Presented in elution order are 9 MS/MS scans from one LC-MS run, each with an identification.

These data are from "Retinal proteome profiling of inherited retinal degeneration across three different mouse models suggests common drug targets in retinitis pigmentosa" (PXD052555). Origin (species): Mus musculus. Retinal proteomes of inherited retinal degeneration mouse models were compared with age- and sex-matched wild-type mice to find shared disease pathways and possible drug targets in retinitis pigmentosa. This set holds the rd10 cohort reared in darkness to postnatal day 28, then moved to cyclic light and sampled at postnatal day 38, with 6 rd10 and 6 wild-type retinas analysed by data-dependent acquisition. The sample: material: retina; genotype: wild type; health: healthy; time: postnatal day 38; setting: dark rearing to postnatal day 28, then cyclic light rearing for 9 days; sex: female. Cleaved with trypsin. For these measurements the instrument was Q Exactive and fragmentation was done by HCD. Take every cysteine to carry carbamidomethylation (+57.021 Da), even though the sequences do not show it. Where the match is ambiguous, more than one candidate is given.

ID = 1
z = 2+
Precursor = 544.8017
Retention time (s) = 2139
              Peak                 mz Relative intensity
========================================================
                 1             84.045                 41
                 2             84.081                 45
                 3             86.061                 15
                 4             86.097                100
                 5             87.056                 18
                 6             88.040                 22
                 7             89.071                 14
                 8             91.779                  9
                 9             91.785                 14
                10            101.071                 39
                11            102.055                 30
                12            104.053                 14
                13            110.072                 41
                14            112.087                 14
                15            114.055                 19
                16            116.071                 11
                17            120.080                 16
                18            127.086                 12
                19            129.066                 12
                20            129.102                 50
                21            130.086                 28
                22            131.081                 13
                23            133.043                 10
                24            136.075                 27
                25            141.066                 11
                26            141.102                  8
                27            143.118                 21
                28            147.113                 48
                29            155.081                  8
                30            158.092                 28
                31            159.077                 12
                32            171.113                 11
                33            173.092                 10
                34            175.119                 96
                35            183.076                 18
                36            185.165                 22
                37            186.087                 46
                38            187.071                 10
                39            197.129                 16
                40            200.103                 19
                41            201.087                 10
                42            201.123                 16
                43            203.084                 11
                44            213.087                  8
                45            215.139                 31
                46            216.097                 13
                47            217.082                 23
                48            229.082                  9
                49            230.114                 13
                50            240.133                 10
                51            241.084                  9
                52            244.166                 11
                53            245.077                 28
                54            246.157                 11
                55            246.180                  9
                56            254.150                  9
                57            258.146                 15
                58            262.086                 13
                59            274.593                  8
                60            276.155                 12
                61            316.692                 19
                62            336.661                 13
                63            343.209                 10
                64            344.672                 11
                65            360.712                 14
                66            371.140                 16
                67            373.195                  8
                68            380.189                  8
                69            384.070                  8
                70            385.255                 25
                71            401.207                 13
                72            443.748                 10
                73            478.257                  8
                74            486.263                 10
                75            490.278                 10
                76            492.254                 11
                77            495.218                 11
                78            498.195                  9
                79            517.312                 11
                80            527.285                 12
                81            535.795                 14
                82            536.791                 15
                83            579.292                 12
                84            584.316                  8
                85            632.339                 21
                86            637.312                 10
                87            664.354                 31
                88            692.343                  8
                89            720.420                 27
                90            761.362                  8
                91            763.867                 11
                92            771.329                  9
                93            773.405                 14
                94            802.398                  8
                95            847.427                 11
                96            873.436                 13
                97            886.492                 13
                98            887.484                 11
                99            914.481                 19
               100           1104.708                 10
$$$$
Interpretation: ANLGSRFPAR (secure, 98%)
Precursor error: +0.2 ppm | Backbone bonds with an ion: 5 of 9 | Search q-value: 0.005 | Measured neutral mass: 1087.589 Da
Fragment assignments: 86.097 imm(L/I), 87.056 imm(N), 112.087 imm(R-NH3), 120.080 imm(F), 158.092 a_2, 175.119 y_1, 186.087 b_2, 240.133 int(LGS-H2O), 246.157 y_2, 258.146 int(LGS), 343.209 y_3, 443.748 y_8-NH3++, 490.278 y_4, 535.795 prec-H2O++, 773.405 y_7-NH3, 886.492 y_8-NH3, 914.481 b_9

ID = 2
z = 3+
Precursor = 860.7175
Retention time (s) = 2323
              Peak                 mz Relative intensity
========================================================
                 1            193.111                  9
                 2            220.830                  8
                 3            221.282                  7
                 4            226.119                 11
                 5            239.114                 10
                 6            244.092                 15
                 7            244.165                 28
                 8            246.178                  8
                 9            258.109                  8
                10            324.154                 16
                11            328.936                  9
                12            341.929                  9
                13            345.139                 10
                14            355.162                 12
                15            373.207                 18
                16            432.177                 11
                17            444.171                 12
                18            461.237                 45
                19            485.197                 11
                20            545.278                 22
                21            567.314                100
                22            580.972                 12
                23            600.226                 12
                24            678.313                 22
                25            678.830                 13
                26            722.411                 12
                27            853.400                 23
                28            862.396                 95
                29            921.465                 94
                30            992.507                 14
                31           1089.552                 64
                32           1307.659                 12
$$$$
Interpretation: SSQEAGGEEGSGATDQPAPQEPPEPK (probable, 90%)
Precursor error: +1.8 ppm | Backbone bonds with an ion: 8 of 25 | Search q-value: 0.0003 | Measured neutral mass: 2579.131 Da
Fragment assignments: 226.119 int(QP), 244.092 int(DQ), 244.165 y_2, 258.109 int(QE), 324.154 int(EPP), 345.139 int(SQE), 355.162 int(PQE), 373.207 y_3, 432.177 b_4, 461.237 y_8++, 485.197 b_5-H2O, 545.278 y_10++, 567.314 y_5, 600.226 b_7-NH3, 853.400 y_17++, 921.465 y_8, 992.507 y_9, 1089.552 y_10

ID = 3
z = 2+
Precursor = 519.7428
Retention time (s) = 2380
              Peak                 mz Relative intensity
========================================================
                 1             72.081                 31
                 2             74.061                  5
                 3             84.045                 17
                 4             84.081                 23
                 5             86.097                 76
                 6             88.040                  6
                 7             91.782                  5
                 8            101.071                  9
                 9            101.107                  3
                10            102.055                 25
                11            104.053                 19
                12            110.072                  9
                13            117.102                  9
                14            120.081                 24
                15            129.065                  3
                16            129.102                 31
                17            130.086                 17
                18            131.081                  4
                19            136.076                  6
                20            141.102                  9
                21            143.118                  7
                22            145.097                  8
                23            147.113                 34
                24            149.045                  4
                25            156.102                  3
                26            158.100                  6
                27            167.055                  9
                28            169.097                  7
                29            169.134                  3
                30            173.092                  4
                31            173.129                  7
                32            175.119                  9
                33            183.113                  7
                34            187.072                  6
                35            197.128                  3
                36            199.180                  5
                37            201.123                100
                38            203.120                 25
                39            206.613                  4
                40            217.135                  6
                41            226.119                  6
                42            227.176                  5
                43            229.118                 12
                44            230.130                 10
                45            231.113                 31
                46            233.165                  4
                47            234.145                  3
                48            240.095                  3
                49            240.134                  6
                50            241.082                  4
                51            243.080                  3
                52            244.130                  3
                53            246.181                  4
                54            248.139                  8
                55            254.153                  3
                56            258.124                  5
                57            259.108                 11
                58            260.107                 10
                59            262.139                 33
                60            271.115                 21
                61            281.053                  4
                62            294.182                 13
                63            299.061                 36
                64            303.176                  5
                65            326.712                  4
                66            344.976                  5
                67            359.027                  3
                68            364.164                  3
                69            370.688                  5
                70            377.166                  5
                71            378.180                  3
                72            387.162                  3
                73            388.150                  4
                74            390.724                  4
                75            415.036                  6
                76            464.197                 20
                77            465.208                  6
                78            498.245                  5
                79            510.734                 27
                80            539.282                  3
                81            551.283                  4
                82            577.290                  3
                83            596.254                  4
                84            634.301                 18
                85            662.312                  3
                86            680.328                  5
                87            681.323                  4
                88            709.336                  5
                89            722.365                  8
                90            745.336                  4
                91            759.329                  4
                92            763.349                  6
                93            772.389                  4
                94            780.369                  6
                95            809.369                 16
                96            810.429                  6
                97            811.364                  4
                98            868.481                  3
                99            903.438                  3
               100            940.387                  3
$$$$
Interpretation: QFEGLSDDK (secure, 99%)
Precursor error: +4.3 ppm | Backbone bonds with an ion: 6 of 8 | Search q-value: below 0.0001 | Measured neutral mass: 1037.471 Da
Fragment assignments: 84.045 imm(E-H2O), 84.081 imm(K-NH3), 86.097 imm(L/I), 88.040 imm(D), 101.071 a_1, 101.107 imm(K), 102.055 imm(E), 120.081 imm(F), 129.102 y_1-H2O, 130.086 y_1-NH3, 147.113 y_1, 244.130 y_2-H2O, 248.139 a_2, 258.124 b_2-H2O, 259.108 b_2-NH3, 262.139 y_2, 377.166 y_3, 387.162 b_3-H2O, 388.150 b_3-NH3, 464.197 y_4, 510.734 prec-H2O++, 634.301 y_6, 662.312 b_6, 745.336 y_7-H2O, 759.329 b_7-H2O, 763.349 y_7

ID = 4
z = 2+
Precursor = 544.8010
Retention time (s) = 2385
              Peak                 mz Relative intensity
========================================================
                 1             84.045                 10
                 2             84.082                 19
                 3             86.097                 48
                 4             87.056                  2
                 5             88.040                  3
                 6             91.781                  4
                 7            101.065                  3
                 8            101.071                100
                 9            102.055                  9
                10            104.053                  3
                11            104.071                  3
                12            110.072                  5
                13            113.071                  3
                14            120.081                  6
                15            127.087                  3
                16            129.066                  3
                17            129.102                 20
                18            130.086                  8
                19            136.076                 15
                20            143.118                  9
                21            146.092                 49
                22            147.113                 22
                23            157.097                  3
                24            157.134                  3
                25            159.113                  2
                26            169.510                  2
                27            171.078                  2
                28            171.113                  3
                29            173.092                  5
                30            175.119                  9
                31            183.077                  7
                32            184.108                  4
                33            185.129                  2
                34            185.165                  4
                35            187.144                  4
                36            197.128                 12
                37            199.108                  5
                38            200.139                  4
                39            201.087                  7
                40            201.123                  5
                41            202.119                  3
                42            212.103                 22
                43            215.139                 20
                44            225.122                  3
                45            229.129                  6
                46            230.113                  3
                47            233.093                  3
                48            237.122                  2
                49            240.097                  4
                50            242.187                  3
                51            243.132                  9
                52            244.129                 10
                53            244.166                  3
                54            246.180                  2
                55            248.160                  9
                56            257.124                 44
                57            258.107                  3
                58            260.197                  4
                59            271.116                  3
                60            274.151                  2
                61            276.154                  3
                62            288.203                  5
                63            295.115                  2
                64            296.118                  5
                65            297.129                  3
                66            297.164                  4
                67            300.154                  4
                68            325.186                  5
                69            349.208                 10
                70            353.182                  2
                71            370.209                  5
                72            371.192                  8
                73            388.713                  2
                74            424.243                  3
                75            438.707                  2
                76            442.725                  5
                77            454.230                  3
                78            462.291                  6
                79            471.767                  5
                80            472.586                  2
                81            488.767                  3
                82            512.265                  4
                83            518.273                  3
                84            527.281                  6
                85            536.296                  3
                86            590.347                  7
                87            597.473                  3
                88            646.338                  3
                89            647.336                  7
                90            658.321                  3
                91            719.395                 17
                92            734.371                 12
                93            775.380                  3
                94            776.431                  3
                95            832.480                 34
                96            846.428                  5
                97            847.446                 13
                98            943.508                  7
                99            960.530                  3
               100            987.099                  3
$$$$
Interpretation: GAQISDLKEK (secure, 98%)
Precursor error: +0.1 ppm | Backbone bonds with an ion: 5 of 9 | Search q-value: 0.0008 | Measured neutral mass: 1087.587 Da
Fragment assignments: 84.045 imm(E-H2O), 84.082 imm(K-NH3), 86.097 imm(L/I), 88.040 imm(D), 101.071 a_2, 102.055 imm(E), 129.066 b_2, 129.102 y_1-H2O, 130.086 y_1-NH3, 147.113 y_1, 229.129 a_3, 240.097 b_3-NH3, 257.124 b_3, 276.154 y_2, 353.182 b_4-NH3, 370.209 b_4, 471.767 y_8-H2O++, 536.296 prec-NH3++, 719.395 y_6, 832.480 y_7, 943.508 y_8-NH3, 960.530 y_8

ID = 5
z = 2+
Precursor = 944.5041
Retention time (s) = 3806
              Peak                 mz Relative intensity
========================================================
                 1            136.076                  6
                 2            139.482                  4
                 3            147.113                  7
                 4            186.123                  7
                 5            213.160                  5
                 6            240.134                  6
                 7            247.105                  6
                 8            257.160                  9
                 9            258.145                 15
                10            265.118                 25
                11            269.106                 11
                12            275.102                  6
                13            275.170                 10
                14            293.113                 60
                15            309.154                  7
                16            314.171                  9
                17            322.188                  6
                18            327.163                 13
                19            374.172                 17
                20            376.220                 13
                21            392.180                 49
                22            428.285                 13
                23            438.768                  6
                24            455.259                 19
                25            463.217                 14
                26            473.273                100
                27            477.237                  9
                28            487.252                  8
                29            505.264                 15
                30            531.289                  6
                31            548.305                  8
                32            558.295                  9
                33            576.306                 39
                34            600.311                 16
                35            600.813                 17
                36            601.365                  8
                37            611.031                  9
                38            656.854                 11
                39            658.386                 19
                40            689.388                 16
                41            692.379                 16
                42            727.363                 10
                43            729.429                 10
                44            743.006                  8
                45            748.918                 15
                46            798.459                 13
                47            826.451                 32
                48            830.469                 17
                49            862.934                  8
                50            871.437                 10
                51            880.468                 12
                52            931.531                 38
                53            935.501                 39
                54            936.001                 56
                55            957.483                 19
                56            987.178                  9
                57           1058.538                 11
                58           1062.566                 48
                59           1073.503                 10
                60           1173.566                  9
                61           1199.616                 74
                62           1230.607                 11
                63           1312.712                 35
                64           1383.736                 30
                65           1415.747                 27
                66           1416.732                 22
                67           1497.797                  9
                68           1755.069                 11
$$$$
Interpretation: EYVIALHMTTAGKPTQK (secure, 99%)
Precursor error: +0.7 ppm | Backbone bonds with an ion: 15 of 16 | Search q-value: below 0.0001 | Measured neutral mass: 1886.994 Da
Fragment assignments: 136.076 imm(Y), 147.113 y_1, 186.123 int(GK), 213.160 int(VI), 257.160 y_2-H2O, 258.145 y_2-NH3, 265.118 a_2, 269.106 int(HM), 275.102 b_2-H2O, 275.170 y_2, 293.113 b_2, 322.188 int(ALH), 374.172 b_3-H2O, 376.220 y_3, 392.180 b_3, 455.259 y_4-H2O, 473.273 y_4, 487.252 b_4-H2O, 505.264 b_4, 548.305 a_5, 558.295 b_5-H2O, 576.306 b_5, 600.311 y_11++, 600.813 y_11++ M+1, 601.365 y_5, 656.854 y_12++, 658.386 y_6, 689.388 b_6, 692.379 y_13++, 729.429 y_7, 748.918 y_14++, 798.459 y_15++, 826.451 b_7, 830.469 y_8, 862.934 b_16-NH3++, 871.437 b_16++, 931.531 y_9, 935.501 prec-H2O++, 936.001 prec-NH3++, 957.483 b_8, 1058.538 b_9, 1062.566 y_10, 1199.616 y_11, 1230.607 b_11, 1312.712 y_12, 1383.736 y_13, 1415.747 b_13

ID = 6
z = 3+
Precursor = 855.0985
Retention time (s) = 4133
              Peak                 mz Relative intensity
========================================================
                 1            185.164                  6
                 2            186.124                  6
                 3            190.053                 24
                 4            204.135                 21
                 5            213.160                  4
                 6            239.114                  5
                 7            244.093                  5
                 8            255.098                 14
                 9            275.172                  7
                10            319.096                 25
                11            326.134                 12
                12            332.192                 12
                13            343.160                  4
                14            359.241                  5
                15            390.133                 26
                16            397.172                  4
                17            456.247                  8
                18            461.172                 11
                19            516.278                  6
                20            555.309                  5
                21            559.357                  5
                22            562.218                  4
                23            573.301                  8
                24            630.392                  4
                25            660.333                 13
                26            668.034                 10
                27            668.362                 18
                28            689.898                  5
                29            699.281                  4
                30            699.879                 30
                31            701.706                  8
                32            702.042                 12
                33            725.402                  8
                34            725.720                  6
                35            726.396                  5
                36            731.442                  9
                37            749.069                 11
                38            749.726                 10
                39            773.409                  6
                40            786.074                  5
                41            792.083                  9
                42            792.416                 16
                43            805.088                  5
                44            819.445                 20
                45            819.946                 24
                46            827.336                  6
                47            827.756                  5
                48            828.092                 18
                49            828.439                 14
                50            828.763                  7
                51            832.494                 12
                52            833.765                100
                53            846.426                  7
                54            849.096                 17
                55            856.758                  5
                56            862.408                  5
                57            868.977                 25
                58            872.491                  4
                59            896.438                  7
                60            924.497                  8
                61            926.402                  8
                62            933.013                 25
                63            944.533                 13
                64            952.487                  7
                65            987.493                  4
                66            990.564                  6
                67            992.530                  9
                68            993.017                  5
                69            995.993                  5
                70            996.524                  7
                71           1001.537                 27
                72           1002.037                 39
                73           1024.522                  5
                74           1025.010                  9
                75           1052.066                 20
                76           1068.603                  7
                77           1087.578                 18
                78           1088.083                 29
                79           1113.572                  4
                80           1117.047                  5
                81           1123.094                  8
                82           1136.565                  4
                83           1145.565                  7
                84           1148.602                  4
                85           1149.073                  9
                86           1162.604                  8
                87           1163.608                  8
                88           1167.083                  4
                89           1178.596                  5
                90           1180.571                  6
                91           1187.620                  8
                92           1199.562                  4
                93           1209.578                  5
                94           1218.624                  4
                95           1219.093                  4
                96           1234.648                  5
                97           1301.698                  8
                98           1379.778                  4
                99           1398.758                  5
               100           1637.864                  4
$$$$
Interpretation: [Acetyl]-M[Oxidation]EAATHQVGMAGPRPVVLSGPSGAGK (secure, 99%)
Precursor error: +2.1 ppm | Backbone bonds with an ion: 19 of 25 | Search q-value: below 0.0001 | Measured neutral mass: 2562.274 Da
Fragment assignments: 185.164 int(VL-CO), 186.124 y_2-H2O, 190.053 b_1, 204.135 y_2, 213.160 int(VL), 239.114 int(TH), 255.098 b_2-CH4SO, 275.172 y_3, 319.096 b_2, 326.134 b_3-CH4SO, 332.192 y_4, 390.133 b_3, 397.172 b_4-CH4SO, 461.172 b_4, 516.278 y_6, 562.218 b_5, 573.301 y_7, 660.333 y_8, 689.898 y_15++, 699.281 b_6, 725.402 y_16++, 749.069 y_24+++, 773.409 y_9, 792.083 y_25+++, 792.416 y_25+++ M+1, 819.445 y_18++, 819.946 y_18++ M+1, 827.336 b_7, 833.765 prec-CH4SO+++, 849.096 prec-H2O+++, 862.408 b_8-CH4SO, 868.977 y_19++, 872.491 y_10, 924.497 y_20-NH3++, 926.402 b_8, 933.013 y_20++, 952.487 b_18++, 987.493 b_19-NH3++, 992.530 y_21-H2O++, 993.017 y_21-NH3++, 995.993 b_19++, 1001.537 y_21++, 1002.037 y_21++ M+1, 1024.522 b_20++, 1052.066 y_22++, 1068.603 y_12, 1087.578 y_23++, 1088.083 y_23++ M+1, 1123.094 y_24++, 1136.565 b_23-NH3++, 1178.596 y_25-H2O++, 1180.571 b_24++, 1187.620 y_25++, 1637.864 y_18

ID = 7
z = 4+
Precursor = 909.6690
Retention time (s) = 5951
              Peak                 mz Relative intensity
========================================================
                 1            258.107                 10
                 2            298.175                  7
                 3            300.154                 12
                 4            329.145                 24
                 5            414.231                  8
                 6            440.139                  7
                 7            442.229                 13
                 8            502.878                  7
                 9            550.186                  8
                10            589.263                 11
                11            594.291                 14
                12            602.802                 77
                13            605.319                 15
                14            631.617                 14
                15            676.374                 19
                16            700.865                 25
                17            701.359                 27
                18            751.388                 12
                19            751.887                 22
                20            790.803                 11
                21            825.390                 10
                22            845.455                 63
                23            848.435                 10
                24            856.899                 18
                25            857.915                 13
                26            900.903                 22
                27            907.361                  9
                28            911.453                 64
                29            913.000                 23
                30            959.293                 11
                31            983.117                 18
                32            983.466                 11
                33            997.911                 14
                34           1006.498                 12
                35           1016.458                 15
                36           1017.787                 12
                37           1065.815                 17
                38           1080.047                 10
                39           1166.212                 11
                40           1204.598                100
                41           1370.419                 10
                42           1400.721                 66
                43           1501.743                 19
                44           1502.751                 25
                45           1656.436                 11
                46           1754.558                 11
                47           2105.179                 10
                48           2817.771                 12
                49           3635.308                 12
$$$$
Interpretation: AAADLM[Oxidation]TYCDAHACEDPLITPVPTSENPFREK (probable, 90%)
Precursor error: +2.5 ppm | Backbone bonds with an ion: 9 of 31 | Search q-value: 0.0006 | Measured neutral mass: 3634.647 Da
Fragment assignments: 258.107 int(AAD), 298.175 int(TPV), 300.154 int(ADL), 329.145 b_4, 442.229 b_5, 589.263 b_6, 594.291 y_10-NH3++, 602.802 y_10++, 676.374 y_5, 700.865 y_12++, 751.388 y_13++, 913.000 y_16++, 1006.498 y_8, 1016.458 y_26+++, 1204.598 y_10, 1400.721 y_12, 1501.743 y_13, 1502.751 y_13 M+1

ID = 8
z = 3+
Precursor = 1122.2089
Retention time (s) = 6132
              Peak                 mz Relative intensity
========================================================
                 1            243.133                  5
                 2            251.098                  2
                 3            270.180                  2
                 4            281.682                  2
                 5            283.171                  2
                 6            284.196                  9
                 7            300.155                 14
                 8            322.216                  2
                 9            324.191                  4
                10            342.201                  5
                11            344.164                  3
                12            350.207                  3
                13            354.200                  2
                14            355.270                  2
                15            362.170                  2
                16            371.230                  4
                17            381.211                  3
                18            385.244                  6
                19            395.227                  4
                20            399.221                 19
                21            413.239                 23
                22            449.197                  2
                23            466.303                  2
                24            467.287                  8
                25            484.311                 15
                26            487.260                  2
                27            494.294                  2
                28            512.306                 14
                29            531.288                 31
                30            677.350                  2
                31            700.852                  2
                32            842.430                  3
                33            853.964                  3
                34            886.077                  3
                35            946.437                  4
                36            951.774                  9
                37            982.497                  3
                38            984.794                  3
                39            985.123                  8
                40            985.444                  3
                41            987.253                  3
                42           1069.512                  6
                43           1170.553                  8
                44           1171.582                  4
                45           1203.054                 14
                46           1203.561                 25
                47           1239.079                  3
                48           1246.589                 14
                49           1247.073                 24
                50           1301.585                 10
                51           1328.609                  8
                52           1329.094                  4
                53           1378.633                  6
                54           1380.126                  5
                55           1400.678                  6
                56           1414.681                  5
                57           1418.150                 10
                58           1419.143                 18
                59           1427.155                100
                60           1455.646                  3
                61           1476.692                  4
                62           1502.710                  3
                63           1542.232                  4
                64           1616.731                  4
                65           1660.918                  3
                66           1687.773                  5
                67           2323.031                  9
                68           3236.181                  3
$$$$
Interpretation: LGIEVPTYSPNSSQVYNDICERPVDSTPAR (probable, 90%)
Precursor error: +0.2 ppm | Backbone bonds with an ion: 11 of 29 | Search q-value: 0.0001 | Measured neutral mass: 3363.605 Da
Fragment assignments: 243.133 int(IE), 284.196 b_3, 300.155 int(GIE), 324.191 int(IEV-H2O), 342.201 int(IEV), 362.170 int(PTY), 385.244 a_4, 395.227 b_4-H2O, 399.221 int(GIEV), 413.239 b_4, 484.311 a_5, 494.294 b_5-H2O, 512.306 b_5, 531.288 y_5, 700.852 y_12++, 842.430 y_8, 946.437 y_16++, 1171.582 b_11, 1203.054 y_21++, 1203.561 y_21++ M+1, 1246.589 y_22++, 1378.633 y_24++, 1400.678 y_12, 1418.150 y_25-H2O++, 1427.155 y_25++, 1476.692 y_26++, 1502.710 b_27-H2O++
Likely co-fragmented peptide: DLNSQADSLMTSSAFDTSQVK/2 at m/z 1123.02, with 1069.512 y_10, 1170.553 y_11, 1414.681 y_13, 1687.773 y_16

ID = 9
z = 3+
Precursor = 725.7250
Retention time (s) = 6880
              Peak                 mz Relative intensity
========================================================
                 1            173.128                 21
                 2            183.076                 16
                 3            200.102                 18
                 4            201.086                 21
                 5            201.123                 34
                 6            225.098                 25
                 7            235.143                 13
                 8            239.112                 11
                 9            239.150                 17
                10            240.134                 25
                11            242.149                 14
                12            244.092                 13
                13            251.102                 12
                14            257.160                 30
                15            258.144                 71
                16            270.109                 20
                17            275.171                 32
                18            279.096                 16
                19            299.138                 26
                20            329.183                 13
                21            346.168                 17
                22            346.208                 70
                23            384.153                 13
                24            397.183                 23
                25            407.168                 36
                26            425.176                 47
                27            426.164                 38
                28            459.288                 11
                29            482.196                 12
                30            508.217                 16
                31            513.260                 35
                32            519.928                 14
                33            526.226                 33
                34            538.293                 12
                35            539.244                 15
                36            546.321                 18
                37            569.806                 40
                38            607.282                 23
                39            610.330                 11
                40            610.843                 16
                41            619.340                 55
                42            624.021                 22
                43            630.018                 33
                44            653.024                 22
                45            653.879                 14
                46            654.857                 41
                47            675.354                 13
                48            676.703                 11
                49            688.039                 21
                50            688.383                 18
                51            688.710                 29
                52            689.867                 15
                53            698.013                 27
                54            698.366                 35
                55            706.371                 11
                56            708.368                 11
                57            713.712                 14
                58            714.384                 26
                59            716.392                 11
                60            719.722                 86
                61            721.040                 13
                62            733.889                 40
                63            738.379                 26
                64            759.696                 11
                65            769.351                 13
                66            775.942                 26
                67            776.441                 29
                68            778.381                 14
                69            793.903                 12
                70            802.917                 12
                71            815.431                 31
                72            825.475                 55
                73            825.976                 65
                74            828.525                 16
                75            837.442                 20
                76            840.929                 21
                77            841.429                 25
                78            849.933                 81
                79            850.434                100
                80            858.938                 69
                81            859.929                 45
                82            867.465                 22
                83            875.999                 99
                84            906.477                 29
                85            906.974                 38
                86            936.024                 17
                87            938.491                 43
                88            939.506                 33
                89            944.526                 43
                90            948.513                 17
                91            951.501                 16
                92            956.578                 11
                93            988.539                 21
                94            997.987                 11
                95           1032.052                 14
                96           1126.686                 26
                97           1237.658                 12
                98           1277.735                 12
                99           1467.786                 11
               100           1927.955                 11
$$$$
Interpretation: [Acetyl]-ASSHTVLMRLVASAYSIAQK (secure, 99%)
Precursor error: +0.6 ppm | Backbone bonds with an ion: 18 of 19 | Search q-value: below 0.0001 | Measured neutral mass: 2174.153 Da
Fragment assignments: 173.128 int(TV-CO), 183.076 b_2-H2O, 200.102 int(AQ), 201.086 b_2, 201.123 int(TV), 225.098 int(SH), 239.112 int(HT), 251.102 int(YS), 257.160 y_2-H2O, 258.144 y_2-NH3, 270.109 b_3-H2O, 275.171 y_2, 329.183 y_3-NH3, 346.208 y_3, 397.183 a_4, 407.168 b_4-H2O, 425.176 b_4, 459.288 y_4, 508.217 b_5-H2O, 513.260 b_9++, 526.226 b_5, 546.321 y_5, 569.806 b_10++, 607.282 b_6-H2O, 610.330 b_11-H2O++, 619.340 b_11++, 630.018 y_17+++, 653.879 y_12++, 654.857 b_12++, 688.039 y_19+++, 689.867 b_13-NH3++, 698.366 b_13++, 719.722 prec-H2O+++, 733.889 b_14++, 738.379 b_7, 775.942 y_14++, 776.441 y_14++ M+1, 815.431 b_15++, 825.475 y_15++, 825.976 y_15++ M+1, 849.933 b_16-H2O++, 850.434 y_8-NH3, 858.938 b_16++, 867.465 y_8, 875.999 y_16++, 906.477 b_17-H2O++, 906.974 b_17-NH3++, 936.024 y_17-NH3++, 938.491 y_9, 944.526 y_17++, 1237.658 b_11